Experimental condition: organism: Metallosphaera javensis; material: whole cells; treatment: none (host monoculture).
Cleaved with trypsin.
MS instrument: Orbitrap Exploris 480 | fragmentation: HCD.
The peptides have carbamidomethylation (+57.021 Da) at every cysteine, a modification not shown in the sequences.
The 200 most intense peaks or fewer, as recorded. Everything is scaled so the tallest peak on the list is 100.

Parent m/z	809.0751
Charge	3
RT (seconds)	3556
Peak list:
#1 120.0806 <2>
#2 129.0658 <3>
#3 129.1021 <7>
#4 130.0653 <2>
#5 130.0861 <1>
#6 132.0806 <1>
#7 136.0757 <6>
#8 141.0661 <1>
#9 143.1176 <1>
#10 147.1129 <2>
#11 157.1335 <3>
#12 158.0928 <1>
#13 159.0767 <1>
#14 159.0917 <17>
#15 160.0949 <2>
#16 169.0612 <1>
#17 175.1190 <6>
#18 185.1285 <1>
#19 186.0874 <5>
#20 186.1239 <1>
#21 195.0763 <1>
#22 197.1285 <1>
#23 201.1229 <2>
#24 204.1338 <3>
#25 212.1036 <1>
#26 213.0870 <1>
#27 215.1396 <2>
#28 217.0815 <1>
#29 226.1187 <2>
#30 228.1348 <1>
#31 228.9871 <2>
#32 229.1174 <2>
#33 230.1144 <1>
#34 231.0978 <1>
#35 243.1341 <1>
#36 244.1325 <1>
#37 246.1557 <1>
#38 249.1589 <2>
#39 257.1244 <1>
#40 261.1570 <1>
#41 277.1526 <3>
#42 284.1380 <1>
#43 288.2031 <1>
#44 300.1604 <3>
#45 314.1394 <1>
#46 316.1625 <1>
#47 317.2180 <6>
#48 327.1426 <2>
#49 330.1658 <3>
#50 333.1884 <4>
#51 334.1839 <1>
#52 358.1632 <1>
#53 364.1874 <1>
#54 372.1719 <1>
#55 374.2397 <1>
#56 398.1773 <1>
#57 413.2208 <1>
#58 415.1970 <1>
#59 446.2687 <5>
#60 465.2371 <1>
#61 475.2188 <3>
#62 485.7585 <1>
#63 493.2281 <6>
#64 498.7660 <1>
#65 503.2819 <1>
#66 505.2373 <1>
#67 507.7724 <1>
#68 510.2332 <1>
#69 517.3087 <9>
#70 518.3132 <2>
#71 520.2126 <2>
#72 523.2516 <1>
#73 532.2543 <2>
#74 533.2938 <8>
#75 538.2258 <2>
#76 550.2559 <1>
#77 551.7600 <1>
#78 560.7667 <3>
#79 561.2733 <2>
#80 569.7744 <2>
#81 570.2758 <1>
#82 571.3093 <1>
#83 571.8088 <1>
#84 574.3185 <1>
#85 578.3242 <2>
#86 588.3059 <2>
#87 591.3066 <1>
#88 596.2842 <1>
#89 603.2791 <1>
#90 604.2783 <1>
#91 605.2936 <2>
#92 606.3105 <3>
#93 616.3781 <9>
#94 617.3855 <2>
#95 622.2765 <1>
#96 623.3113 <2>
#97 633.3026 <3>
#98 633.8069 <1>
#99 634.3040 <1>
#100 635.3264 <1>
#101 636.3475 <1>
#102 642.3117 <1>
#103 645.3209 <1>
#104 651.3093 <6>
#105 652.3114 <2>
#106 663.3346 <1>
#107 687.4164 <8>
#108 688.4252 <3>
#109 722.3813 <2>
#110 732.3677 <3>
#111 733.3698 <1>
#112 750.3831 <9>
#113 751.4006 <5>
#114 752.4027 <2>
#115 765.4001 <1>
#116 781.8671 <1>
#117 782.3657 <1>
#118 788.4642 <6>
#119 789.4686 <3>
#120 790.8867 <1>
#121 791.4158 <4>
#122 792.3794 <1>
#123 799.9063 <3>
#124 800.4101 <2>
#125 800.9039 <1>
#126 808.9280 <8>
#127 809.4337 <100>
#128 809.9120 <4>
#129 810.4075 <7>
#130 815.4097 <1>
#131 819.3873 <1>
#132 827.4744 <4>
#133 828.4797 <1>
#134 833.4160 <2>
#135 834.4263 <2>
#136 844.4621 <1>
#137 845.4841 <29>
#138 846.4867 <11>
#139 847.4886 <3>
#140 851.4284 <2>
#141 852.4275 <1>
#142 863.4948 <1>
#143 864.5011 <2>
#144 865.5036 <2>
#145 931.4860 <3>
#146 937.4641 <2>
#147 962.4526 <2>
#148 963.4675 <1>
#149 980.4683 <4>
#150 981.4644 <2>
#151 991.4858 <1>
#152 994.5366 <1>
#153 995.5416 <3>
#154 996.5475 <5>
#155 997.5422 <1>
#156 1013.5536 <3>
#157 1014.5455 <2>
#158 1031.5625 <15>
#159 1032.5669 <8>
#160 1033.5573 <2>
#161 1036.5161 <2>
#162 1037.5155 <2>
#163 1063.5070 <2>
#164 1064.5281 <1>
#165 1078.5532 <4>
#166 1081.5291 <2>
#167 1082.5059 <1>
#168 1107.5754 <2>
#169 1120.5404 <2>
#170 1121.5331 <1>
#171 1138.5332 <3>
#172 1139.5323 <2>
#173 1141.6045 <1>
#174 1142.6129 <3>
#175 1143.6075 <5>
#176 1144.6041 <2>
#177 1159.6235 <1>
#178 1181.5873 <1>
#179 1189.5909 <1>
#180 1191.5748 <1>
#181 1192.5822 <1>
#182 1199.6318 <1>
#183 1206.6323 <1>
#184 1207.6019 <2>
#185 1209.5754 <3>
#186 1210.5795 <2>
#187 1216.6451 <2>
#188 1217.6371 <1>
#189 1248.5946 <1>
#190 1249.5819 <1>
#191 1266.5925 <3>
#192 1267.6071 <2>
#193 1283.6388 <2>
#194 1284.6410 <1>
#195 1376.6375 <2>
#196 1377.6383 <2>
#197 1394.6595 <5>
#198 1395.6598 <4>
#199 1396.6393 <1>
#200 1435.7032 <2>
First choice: EGVDHLVTETGAGQWGTAVALSAR
Chance of being right: 99%
Share of listed intensity explained: 46% | Bond coverage: 18 of 23 | Residues whose order the peaks leave open: E1-H5, T10-G11
Assigned peaks: 129.0658 GA internal; 157.1335 AL-CO internal; 158.0928 y1-NH3; 159.0767 a2; 159.0917 imm. W; 160.0949 imm. W M+1; 169.0612 b2-H2O; 175.1190 y1; 185.1285 AL internal; 186.0874 GQ internal; 201.1229 VT internal; 212.1036 TGA-H2O internal; 213.0870 TE-H2O internal; 230.1144 TGA internal; 231.0978 TE internal; 246.1557 y2; 257.1244 AGQ internal; 316.1625 y3-NH3; 330.1658 VTE internal; 333.1884 y3; 446.2687 y4; 507.7724 y10-NH3++; 510.2332 a5; 517.3087 y5; 518.3132 y5 M+1; 520.2126 b5-H2O; 532.2543 b10-H2O++; 538.2258 b5; 560.7667 b11-H2O++; 561.2733 b11-H2O++ M+1; 569.7744 b11++; 570.2758 b11++ M+1; 571.3093 y11-H2O++; 571.8088 y11-H2O++ M+1; 596.2842 b12-H2O++; 605.2936 b12++; 616.3781 y6; 617.3855 y6 M+1; 623.3113 a6; 633.3026 b6-H2O; 634.3040 b6-H2O M+1; 651.3093 b6; 652.3114 b6 M+1; 687.4164 y7; 688.4252 y7 M+1; 722.3813 a7; 732.3677 b7-H2O; 733.3698 b7-H2O M+1; 750.3831 b7; 781.8671 b15-H2O++; 782.3657 b15-NH3++; 788.4642 y8; 789.4686 y8 M+1; 819.3873 b16++; 827.4744 y9-H2O; 828.4797 y9-H2O M+1; 833.4160 b8-H2O; 834.4263 b8-H2O M+1; 845.4841 y9; 846.4867 y9 M+1; 847.4886 y9 M+2; 851.4284 b8; 852.4275 b8 M+1; 962.4526 b9-H2O; 980.4683 b9; 981.4644 b9 M+1; 1013.5536 y10-H2O; 1031.5625 y10; 1032.5669 y10 M+1; 1063.5070 b10-H2O; 1138.5332 b11; 1139.5323 b11 M+1; 1141.6045 y11-H2O; 1159.6235 y11; 1181.5873 a12; 1191.5748 b12-H2O; 1192.5822 b12-H2O M+1; 1209.5754 b12; 1210.5795 b12 M+1; 1216.6451 y12; 1248.5946 b13-H2O; 1266.5925 b13; 1376.6375 b14-H2O; 1377.6383 b14-H2O M+1; 1394.6595 b14; 1395.6598 b14 M+1